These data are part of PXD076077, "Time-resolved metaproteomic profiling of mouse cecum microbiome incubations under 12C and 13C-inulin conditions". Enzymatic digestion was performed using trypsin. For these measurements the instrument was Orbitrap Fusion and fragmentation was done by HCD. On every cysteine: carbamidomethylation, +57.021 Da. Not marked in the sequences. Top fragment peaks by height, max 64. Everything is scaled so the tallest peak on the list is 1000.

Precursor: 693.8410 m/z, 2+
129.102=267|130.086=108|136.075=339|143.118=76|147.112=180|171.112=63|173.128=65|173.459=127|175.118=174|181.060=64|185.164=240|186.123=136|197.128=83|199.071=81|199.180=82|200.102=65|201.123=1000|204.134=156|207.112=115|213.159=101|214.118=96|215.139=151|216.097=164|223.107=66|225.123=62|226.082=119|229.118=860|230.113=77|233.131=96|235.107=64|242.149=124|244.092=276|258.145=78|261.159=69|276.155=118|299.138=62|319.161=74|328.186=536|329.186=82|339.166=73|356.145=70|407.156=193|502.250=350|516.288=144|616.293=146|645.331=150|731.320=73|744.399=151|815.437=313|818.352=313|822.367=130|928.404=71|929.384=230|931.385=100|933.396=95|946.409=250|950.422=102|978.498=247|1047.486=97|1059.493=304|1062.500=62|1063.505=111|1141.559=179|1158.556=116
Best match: DIVIQSDNPEEK - 99%
Chemical formula: C58H95N15O24 | Calculated mass: 1385.6674 Da | Bonds covered: 9 of 11 | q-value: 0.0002 | Order not fixed by the main ion series: D1-I2, P9-E10
Matched peaks: 129.102 (y1-H2O), 130.086 (y1-NH3), 147.112 (y1), 185.164 (internal IV-CO), 201.123 (a2), 213.159 (internal IV), 216.097 (internal QS), 229.118 (b2), 242.149 (internal IQ), 258.145 (y2-H2O), 276.155 (y2), 328.186 (b3), 356.145 (internal PEE), 502.250 (y4), 616.293 (y5), 731.320 (y6), 818.352 (y7), 928.404 (y8-H2O), 929.384 (y8-NH3), 946.409 (y8), 1059.493 (y9), 1158.556 (y10)